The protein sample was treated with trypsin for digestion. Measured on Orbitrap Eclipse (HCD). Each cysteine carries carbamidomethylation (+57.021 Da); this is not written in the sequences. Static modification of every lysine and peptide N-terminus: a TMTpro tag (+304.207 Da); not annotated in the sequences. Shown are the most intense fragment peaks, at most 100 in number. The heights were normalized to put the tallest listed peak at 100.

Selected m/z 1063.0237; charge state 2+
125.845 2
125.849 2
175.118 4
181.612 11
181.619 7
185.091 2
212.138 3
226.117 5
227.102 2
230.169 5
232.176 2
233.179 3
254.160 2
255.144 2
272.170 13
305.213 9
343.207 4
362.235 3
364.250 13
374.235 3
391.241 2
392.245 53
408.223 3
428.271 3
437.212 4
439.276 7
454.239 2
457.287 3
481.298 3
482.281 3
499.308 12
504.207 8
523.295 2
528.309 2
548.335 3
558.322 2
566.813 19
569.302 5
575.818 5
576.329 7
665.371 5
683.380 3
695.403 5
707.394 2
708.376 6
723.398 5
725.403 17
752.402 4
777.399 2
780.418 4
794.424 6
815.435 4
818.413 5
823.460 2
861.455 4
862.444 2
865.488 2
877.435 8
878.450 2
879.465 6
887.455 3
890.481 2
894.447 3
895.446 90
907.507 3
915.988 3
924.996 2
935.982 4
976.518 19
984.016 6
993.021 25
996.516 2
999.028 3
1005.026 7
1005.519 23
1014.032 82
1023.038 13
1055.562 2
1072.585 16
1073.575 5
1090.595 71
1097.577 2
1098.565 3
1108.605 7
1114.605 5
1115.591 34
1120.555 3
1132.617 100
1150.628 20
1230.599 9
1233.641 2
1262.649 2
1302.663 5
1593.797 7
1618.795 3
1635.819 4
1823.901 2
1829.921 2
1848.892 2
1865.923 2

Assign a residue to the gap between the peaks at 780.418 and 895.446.
A gap of 115.028 fits aspartate (D), residue mass 115.027.

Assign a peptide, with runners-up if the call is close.
SPSFGDPQLS[+79.9663]PEARPR (0.99)

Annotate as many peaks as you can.
1132.617  y10-H3PO4
895.446  b6
1014.032  precursor-H3PO4 2+
392.245  b1
566.813  y10-H3PO4 2+
725.403  y6
272.170  y2
364.250  a1
499.308  y4
1230.599  y10
305.213  intact tag
504.207  int PSFGD
877.435  b6-H2O
576.329  b3
708.376  y6-NH3
794.424  y7-H3PO4
1302.663  b10-H3PO4
695.403  a4
226.117  int PQ
818.413  y15-H3PO4 2+
723.398  b4
1635.819  y15-H3PO4
780.418  b5
175.118  y1
428.271  y3
1120.555  b8
482.281  y4-NH3
907.507  y8-H3PO4
481.298  y4-H2O
548.335  a3
185.091  int PS
255.144  y2-NH3
707.394  y6-H2O
454.239  int PEAR
878.450  b14-H3PO4 2+
1233.641  b9
227.102  int PE
254.160  y2-H2O
558.322  b3-H2O

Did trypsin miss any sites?
Missed sites: 0.